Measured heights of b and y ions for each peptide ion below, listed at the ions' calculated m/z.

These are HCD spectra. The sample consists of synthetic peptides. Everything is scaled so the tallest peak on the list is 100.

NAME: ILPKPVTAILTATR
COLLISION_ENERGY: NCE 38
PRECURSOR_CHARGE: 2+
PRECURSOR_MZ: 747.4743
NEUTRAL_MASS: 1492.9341
Peak m/z | Abundance | assignment
----- | ----- | -----
175.119 | 6 | y1+
227.175 | 3 | b2+
347.204 | 2 | y3+
448.251 | 4 | y4+
521.816 | 5 | y10++
561.336 | 8 | y5+
585.864 | 4 | y11++
634.390 | 1 | y12++
674.420 | 7 | y6+
745.457 | 8 | y7+
846.504 | 25 | y8+
945.573 | 8 | y9+
1042.625 | 100 | y10+
1170.720 | 5 | y11+
1267.773 | 17 | y12+

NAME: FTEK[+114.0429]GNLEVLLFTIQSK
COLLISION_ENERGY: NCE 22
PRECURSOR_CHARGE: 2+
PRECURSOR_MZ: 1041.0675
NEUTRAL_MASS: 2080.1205
Peak m/z | Abundance | assignment
----- | ----- | -----
234.145 | 17 | y2+
362.203 | 37 | y3+
475.287 | 32 | y4+
576.335 | 78 | y5+
620.304 | 77 | b4+
677.325 | 22 | b5+
723.404 | 100 | y6+
836.488 | 56 | y7+
852.488 | 93 | y14++
904.452 | 48 | b7+
917.009 | 95 | y15++
949.572 | 73 | y8+
967.533 | 20 | y16++
1033.495 | 40 | b8+
1048.640 | 39 | y9+
1132.563 | 57 | b9+
1177.683 | 60 | y10+
1245.647 | 53 | b10+
1290.767 | 31 | y11+
1358.731 | 56 | b11+
1404.810 | 19 | y12+
1461.831 | 92 | y13+
1505.800 | 48 | b12+

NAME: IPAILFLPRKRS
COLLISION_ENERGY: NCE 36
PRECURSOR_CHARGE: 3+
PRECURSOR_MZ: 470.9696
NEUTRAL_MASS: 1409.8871
Peak m/z | Abundance | assignment
----- | ----- | -----
211.144 | 3 | b2+
282.181 | 13 | b3+
322.204 | 3 | y5++
378.746 | 2 | y6++
390.246 | 2 | y3+
395.265 | 2 | b4+
452.280 | 11 | y7++
508.822 | 34 | y8++
565.364 | 53 | y9++
600.882 | 100 | y10++
643.400 | 4 | y5+
649.409 | 45 | y11++
756.484 | 3 | y6+
903.552 | 3 | y7+
1016.636 | 3 | y8+

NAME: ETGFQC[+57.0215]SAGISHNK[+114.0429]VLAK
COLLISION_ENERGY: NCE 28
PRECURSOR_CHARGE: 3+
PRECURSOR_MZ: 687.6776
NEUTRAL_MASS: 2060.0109
Peak m/z | Abundance | assignment
----- | ----- | -----
147.113 | 12 | y1+
218.150 | 11 | y2+
231.098 | 10 | b2+
288.119 | 5 | b3+
331.234 | 9 | y3+
430.302 | 3 | y4+
462.275 | 3 | y7++
505.791 | 9 | y8++
562.333 | 3 | y9++
590.844 | 17 | y10++
626.362 | 13 | y11++
669.878 | 52 | y12++
672.440 | 3 | y5+
749.893 | 100 | y13++
786.483 | 6 | y6+
813.923 | 43 | y14++
816.365 | 4 | b14++
887.457 | 12 | y15++
915.968 | 39 | y16++
923.542 | 6 | y7+
1010.574 | 18 | y8+
1123.658 | 3 | y9+
1180.680 | 6 | y10+
1338.749 | 3 | y12+

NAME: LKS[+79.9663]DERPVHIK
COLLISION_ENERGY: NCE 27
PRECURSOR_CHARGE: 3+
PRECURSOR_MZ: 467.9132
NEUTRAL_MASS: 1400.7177
Peak m/z | Abundance | assignment
----- | ----- | -----
147.113 | 14 | y1+
242.186 | 11 | b2+
260.197 | 9 | y2+
375.243 | 4 | y6++
397.256 | 2 | y3+
405.181 | 7 | b6++
439.764 | 100 | y7++
497.277 | 5 | y8++
524.212 | 18 | b4+
571.771 | 22 | b9++
580.777 | 30 | y9++
593.377 | 7 | y5+
628.313 | 6 | b10++
644.824 | 12 | y10++

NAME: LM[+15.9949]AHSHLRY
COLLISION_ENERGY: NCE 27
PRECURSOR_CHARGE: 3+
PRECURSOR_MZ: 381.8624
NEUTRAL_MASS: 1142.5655
Peak m/z | Abundance | assignment
----- | ----- | -----
182.081 | 5 | y1+
235.115 | 1 | b4++
261.127 | 5 | b2+
278.631 | 1 | b5++
294.666 | 7 | y4++
332.164 | 6 | b3+
338.182 | 15 | y2+
347.160 | 1 | b6++
406.712 | 45 | y6++
442.230 | 64 | y7++
451.266 | 22 | y3+
469.223 | 2 | b4+
515.748 | 100 | y8++
588.325 | 24 | y4+
675.357 | 56 | y5+
693.314 | 2 | b6+
812.416 | 9 | y6+
883.453 | 1 | y7+

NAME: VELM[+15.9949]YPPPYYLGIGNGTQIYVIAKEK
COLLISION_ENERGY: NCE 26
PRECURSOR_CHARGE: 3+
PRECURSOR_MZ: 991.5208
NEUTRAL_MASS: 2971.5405
Peak m/z | Abundance | assignment
----- | ----- | -----
147.113 | 4 | y1+
229.118 | 17 | b2+
276.155 | 1 | y2+
342.202 | 14 | b3+
404.250 | 1 | y3+
475.287 | 10 | y4+
489.238 | 18 | b4+
588.372 | 6 | y5+
652.301 | 14 | b5+
687.440 | 4 | y6+
749.354 | 1 | b6+
850.503 | 5 | y7+
943.459 | 3 | b8+
1064.078 | 8 | y19++
1091.646 | 1 | y9+
1106.523 | 3 | b9+
1112.604 | 24 | y20++
1161.131 | 100 | y21++
1242.662 | 17 | y22++
1249.715 | 4 | y11+
1269.586 | 3 | b10+
1316.180 | 4 | y23++
1372.722 | 3 | y24++
1420.779 | 8 | y13+
1590.885 | 4 | y15+

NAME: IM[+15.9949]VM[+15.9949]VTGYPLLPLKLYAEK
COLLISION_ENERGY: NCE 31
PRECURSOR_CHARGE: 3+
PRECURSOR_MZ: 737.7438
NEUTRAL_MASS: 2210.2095
Peak m/z | Abundance | assignment
----- | ----- | -----
147.113 | 24 | y1+
261.127 | 43 | b2+
360.195 | 12 | b3+
481.289 | 27 | y8++
507.231 | 10 | b4+
510.256 | 5 | y4+
537.832 | 5 | y9++
606.299 | 4 | b5+
623.340 | 4 | y5+
642.900 | 34 | y11++
751.435 | 5 | y6+
752.942 | 4 | y13++
764.368 | 16 | b7+
803.466 | 23 | y14++
853.000 | 13 | y15++
926.518 | 17 | y16++
927.431 | 26 | b8+
961.572 | 100 | y8+
976.052 | 17 | y17++
1074.656 | 12 | y9+
1284.793 | 43 | y11+

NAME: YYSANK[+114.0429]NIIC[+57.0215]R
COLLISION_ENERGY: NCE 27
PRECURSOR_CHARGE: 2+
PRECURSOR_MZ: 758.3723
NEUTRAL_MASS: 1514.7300
Peak m/z | Abundance | assignment
----- | ----- | -----
175.119 | 17 | y1+
327.134 | 36 | b2+
335.150 | 44 | y2+
414.166 | 19 | b3+
448.234 | 43 | y3+
459.253 | 3 | y6++
516.274 | 14 | y7++
551.793 | 15 | y8++
561.318 | 18 | y4+
595.309 | 89 | y9++
675.361 | 53 | y5+
676.841 | 25 | y10++
841.384 | 12 | b6+
917.499 | 29 | y6+
955.427 | 4 | b7+
1031.542 | 54 | y7+
1068.511 | 12 | b8+
1102.579 | 36 | y8+
1181.595 | 10 | b9+
1189.611 | 100 | y9+
1341.626 | 4 | b10+

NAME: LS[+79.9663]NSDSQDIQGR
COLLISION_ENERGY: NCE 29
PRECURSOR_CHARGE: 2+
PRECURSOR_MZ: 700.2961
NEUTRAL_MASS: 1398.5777
Peak m/z | Abundance | assignment
----- | ----- | -----
175.119 | 8 | y1+
232.140 | 68 | y2+
281.090 | 14 | b2+
360.199 | 86 | y3+
473.283 | 48 | y4+
503.233 | 5 | y9++
560.255 | 4 | y10++
588.310 | 71 | y5+
716.369 | 43 | y6+
803.401 | 100 | y7+
918.428 | 67 | y8+
1005.460 | 51 | y9+
1119.503 | 17 | y10+

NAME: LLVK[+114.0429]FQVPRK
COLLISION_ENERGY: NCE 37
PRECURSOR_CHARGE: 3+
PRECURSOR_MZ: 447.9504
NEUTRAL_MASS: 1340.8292
Peak m/z | Abundance | assignment
----- | ----- | -----
147.113 | 5 | y1+
227.175 | 22 | b2+
303.214 | 4 | y2+
387.735 | 4 | y6++
400.267 | 74 | y3+
499.335 | 31 | y4+
508.804 | 14 | y7++
558.338 | 5 | y8++
614.880 | 3 | y9++
627.394 | 42 | y5+
774.462 | 100 | y6+
1016.600 | 24 | y7+

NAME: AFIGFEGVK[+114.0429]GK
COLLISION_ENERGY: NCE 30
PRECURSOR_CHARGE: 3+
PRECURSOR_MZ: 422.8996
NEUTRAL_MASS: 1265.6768
Peak m/z | Abundance | assignment
----- | ----- | -----
147.113 | 5 | y1+
204.134 | 30 | y2+
219.113 | 53 | b2+
223.640 | 1 | y3++
301.685 | 2 | y5++
366.206 | 1 | y6++
389.218 | 6 | b4+
439.740 | 8 | y7++
446.272 | 100 | y3+
468.251 | 3 | y8++
524.793 | 3 | y9++
536.287 | 3 | b5+
545.341 | 22 | y4+
602.362 | 78 | y5+
731.405 | 36 | y6+
878.473 | 13 | y7+
935.495 | 34 | y8+